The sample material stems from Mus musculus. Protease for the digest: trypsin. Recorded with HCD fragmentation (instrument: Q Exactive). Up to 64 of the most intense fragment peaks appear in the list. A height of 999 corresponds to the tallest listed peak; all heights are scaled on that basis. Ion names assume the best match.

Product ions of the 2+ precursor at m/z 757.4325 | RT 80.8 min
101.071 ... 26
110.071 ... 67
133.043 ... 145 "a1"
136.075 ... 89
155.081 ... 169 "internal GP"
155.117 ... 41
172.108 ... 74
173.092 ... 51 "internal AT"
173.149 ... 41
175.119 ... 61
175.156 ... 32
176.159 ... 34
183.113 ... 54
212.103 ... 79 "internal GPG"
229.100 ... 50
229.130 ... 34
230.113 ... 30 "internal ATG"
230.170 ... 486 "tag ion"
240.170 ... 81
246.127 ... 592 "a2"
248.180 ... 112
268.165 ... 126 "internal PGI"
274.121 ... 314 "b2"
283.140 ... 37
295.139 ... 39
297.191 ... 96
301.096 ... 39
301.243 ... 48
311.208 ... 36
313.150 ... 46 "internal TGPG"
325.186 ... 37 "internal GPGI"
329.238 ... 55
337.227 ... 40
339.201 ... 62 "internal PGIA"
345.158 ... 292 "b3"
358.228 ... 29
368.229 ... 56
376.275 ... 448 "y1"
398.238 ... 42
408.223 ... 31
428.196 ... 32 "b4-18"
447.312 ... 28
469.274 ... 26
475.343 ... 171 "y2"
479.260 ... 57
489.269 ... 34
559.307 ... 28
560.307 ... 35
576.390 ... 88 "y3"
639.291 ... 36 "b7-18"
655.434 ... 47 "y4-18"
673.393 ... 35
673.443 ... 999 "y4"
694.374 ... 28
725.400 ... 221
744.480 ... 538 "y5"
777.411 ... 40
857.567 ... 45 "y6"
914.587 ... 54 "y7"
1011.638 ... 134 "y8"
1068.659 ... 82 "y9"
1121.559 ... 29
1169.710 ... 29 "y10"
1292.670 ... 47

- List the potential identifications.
  C[Carbamidomethyl]LATGPGIAPTVK[TMT6plex] (confident)